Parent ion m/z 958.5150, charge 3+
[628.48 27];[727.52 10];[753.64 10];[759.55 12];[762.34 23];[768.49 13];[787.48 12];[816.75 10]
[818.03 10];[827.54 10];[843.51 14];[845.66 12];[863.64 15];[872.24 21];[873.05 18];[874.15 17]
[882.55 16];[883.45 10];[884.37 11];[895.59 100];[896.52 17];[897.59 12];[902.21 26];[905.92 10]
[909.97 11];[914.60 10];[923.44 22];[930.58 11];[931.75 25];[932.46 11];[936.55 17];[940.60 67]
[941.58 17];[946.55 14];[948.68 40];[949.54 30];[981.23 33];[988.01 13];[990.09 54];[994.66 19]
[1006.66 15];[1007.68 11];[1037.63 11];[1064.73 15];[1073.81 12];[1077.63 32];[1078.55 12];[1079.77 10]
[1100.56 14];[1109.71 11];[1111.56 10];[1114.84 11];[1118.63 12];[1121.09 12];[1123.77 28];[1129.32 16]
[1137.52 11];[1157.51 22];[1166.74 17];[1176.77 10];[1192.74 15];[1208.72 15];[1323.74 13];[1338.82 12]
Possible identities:
- TLNSLLEHGVQTELN(deam)GGDVPAVPISALK: 0.85
Modified residues: deamidation on N15
Chemical formula: C126H209N33O43
Theoretical neutral mass: 2872.5182 Da
Intensity explained: 37%
Bond coverage: 9 of 27
Order taken from the database: T1-V10, T12-L14, N15-G16, P20-A21, P23-K28
Peak labels: 628.48 y6; 727.52 y7; 895.59 y9; 994.66 y10; 1109.71 y11; 1166.74 y12; 1338.82 y14; 1064.73 b10; 1192.74 b11; 768.49 b14^2; 940.60 b18^2; 990.09 b19^2; 1123.77 b22^2; 981.23 b19-H2O^2; 896.52 y9 isotope

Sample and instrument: Species sampled: Magallana gigas. Sample conditions: material: gill mitochondria; extract: phosphoprotein-enriched mitochondrial proteins. Proteins were digested with trypsin. Fragment masses are of low resolution, good to about 0.5 m/z.